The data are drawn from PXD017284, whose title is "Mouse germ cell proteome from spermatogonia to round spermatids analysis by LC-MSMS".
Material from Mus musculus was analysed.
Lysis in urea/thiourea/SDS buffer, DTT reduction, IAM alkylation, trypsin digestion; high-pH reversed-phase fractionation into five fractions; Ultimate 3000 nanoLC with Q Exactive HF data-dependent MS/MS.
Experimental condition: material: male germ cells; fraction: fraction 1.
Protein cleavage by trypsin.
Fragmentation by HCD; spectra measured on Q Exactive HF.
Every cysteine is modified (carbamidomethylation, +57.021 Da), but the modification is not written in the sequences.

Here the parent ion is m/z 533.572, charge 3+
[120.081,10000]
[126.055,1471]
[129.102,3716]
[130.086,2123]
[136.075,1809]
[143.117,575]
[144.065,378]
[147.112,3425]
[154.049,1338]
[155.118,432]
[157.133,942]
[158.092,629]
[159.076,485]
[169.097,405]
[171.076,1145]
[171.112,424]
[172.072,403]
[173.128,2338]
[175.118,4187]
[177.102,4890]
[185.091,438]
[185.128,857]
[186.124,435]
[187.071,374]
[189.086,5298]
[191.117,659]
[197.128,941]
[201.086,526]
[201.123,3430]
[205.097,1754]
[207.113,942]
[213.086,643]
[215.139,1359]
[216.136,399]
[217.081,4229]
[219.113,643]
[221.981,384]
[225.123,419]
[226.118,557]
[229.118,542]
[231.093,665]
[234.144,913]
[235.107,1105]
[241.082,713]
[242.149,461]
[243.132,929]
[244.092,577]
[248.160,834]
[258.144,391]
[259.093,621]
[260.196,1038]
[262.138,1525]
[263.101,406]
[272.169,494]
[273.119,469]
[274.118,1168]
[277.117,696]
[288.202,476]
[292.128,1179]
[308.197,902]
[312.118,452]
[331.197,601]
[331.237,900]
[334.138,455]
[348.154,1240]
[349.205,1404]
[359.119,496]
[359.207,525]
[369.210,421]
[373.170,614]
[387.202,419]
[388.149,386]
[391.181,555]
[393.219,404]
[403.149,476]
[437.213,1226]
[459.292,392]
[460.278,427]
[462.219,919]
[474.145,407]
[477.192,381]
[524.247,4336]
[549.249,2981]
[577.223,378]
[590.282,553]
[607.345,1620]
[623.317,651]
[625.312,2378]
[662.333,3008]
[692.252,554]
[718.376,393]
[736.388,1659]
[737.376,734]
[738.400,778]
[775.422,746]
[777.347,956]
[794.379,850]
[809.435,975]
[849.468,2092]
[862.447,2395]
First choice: FADQDDIGNVSFDR
Match probability: 0.99
Alternative assignments: none close
Calculated mass: 1597.7009 Da | Backbone bonds with an ion: 9 of 13 | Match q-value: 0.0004 | Protein: Serine/threonine-protein phosphatase 6 regulatory subunit 3 (Ppp6r3, Q922D4) | Taxon: Mus musculus
Peak identities: {"120.081": "immonium F", "158.092": "y1-NH3", "175.118": "y1", "191.117": "a2", "219.113": "b2", "273.119": "y2-NH3", "334.138": "b3", "359.119": "DQD internal", "437.213": "y3", "474.145": "DQDD internal", "524.247": "y4", "577.223": "b5", "623.317": "y5", "692.252": "b6", "777.347": "y7-NH3", "794.379": "y7"}
Apparently also in the isolation window: SELEFEALK, charge 2, m/z 533.27; its peaks: y1 147.112, b2 217.081, y2 260.196, y3 331.237, y4 460.278, y5 607.345, y6 736.388, y7 849.468